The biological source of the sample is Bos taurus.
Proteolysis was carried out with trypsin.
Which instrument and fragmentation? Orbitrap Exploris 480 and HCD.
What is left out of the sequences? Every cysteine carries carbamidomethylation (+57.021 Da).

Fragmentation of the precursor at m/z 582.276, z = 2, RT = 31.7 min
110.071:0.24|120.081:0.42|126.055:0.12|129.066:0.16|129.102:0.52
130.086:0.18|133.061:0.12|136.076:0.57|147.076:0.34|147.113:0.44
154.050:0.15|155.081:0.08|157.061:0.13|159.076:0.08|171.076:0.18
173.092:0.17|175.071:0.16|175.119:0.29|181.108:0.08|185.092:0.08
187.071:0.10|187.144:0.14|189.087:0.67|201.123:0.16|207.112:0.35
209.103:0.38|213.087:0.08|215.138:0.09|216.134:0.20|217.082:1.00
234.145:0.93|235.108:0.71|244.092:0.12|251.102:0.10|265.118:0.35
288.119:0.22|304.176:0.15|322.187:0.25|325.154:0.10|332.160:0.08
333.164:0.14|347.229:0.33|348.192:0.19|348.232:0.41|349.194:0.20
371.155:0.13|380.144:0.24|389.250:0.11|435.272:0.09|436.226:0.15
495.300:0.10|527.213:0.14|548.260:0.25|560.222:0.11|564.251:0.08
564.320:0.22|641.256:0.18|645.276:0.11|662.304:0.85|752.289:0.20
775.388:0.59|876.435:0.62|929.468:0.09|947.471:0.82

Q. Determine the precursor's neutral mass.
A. A neutral mass of 1162.537 Da follows from (m/z − 1.00728) × 2.

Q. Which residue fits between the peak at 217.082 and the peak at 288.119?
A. Observed 71.037, residue mass 71.037, matched to alanine (A).

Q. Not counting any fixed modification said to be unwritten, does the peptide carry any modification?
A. The answer is no.

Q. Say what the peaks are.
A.
| m/z | ion |
|---|---|
| 175.119 | y1 +R |
| 548.260 | y4 +CNV |
| 662.304 | y5 +N |
| 775.388 | y6 +L |
| 876.435 | y7 +T |
| 947.471 | y8 +A |
| 217.082 | b2 +SE |
| 288.119 | b3 +A |
| 645.276 | y5-NH3 |
| 929.468 | y8-H2O |
| 371.155 | b4-H2O |
| 189.087 | a2 |

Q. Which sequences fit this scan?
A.
#1 SEATLNCNVR	99%

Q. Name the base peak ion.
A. Ion: b2. m/z: 217.082. Corresponds to the first 2 residues (SE), charge 1+.